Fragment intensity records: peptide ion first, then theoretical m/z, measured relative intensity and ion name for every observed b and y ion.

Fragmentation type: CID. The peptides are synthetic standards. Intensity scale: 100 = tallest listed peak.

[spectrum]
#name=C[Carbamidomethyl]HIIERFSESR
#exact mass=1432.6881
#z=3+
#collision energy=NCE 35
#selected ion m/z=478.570
MZ	int	ion
175.1190	2.0	y1+
262.1510	43.0	y2+
298.0968	31.0	b2+
391.1936	21.0	y3+
405.2080	3.0	b6++
411.1809	16.0	b3+
455.7225	19.0	y7++
512.2645	62.0	y8++
522.2582	3.0	b8++
524.2650	2.0	b4+
568.8066	100.0	y9++
586.7795	16.0	b9++
625.2940	5.0	y5+
630.2955	4.0	b10++
637.3360	11.0	y10++
653.3076	3.0	b5+

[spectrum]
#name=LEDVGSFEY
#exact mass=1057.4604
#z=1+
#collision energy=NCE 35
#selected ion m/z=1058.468
MZ	int	ion
358.1609	5.0	b3+
457.2293	4.0	b4+
458.1922	3.0	y3+
514.2507	5.0	b5+
545.2242	2.0	y4+
601.2828	17.0	b6+
602.2457	12.0	y5+
701.3141	19.0	y6+
748.3512	55.0	b7+
816.3410	17.0	y7+
877.3938	100.0	b8+
945.3836	2.0	y8+

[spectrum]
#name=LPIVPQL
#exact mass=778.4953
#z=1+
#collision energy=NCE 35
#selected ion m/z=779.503
MZ	int	ion
260.1605	1.0	y2+
324.2282	4.0	b3+
357.2133	100.0	y3+
423.2966	21.0	b4+
456.2816	13.0	y4+
520.3494	2.0	b5+
569.3657	1.0	y5+
648.4079	9.0	b6+
666.4185	4.0	y6+

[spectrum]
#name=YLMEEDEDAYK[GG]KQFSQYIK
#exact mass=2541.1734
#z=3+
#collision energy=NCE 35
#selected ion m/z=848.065
MZ	int	ion
277.1547	9.0	b2+
408.1952	2.0	b3+
423.2602	1.0	y3+
521.2900	4.0	y8++
537.2377	2.0	b4+
638.3508	5.0	y5+
642.3589	5.0	y9++
666.2803	2.0	b5+
723.8906	6.0	y10++
751.3112	2.0	b11++
759.4092	15.0	y11++
781.3073	2.0	b6+
785.4192	7.0	y6+
815.3587	1.0	b12++
816.9227	9.0	y12++
879.3880	3.0	b13++
881.4440	12.0	y13++
913.4778	5.0	y7+
938.9574	14.0	y14++
952.9222	3.0	b14++
996.4382	1.0	b15++
1003.4787	23.0	y15++
1025.3768	2.0	b8+
1041.5728	3.0	y8+
1060.4675	7.0	b16++
1068.0000	100.0	y16++
1096.4139	1.0	b9+
1141.9991	2.0	b17++
1190.0623	10.0	y18++
1198.5411	4.0	b18++
1259.4773	1.0	b10+
1517.8110	1.0	y11+